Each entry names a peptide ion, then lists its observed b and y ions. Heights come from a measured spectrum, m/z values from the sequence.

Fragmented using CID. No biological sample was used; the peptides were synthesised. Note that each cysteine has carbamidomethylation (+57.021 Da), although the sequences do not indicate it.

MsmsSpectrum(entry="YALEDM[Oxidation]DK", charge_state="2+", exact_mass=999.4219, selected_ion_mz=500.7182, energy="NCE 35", peak_list={235.11: (37, "b2+"), 262.14: (1, "y2+"), 348.19: (8, "b3+"), 383.67: (14, "y6++"), 409.18: (4, "y3+"), 477.23: (6, "b4+"), 524.20: (15, "y4+"), 592.26: (2, "b5+"), 653.24: (36, "y5+"), 739.30: (2, "b6+"), 766.33: (100, "y6+"), 837.37: (11, "y7+"), 854.32: (2, "b7+")})

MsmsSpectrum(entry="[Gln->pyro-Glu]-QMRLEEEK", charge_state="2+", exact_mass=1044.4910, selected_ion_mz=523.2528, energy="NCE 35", peak_list={243.08: (2, "b2+"), 276.16: (24, "y2+"), 399.18: (4, "b3+"), 402.22: (2, "y6++"), 405.20: (5, "y3+"), 512.26: (7, "b4+"), 534.24: (2, "y4+"), 641.31: (28, "b5+"), 647.32: (4, "y5+"), 770.35: (100, "b6+"), 899.39: (46, "b7+")})

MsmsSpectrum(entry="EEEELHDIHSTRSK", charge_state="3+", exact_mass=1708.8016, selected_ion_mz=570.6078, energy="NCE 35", peak_list={234.14: (3, "y2+"), 259.09: (8, "b2+"), 358.20: (9, "y6++"), 390.25: (1, "y3+"), 414.74: (100, "y7++"), 441.68: (6, "b7++"), 472.25: (16, "y8++"), 491.29: (3, "y4+"), 498.22: (3, "b8++"), 517.18: (4, "b4+"), 540.78: (28, "y9++"), 566.75: (2, "b9++"), 578.33: (15, "y5+"), 597.32: (24, "y10++"), 630.26: (2, "b5+"), 661.84: (16, "y11++"), 715.38: (4, "y6+"), 726.37: (39, "y12++"), 738.84: (1, "b12++"), 767.32: (4, "b6+"), 782.36: (38, "b13++"), 882.35: (11, "b7+"), 995.43: (2, "b8+")})

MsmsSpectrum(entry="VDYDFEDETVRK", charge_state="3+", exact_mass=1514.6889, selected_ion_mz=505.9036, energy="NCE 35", peak_list={215.10: (8, "b2+"), 512.26: (4, "y8++"), 569.77: (6, "y9++"), 651.30: (100, "y10++"), 708.82: (47, "y11++")})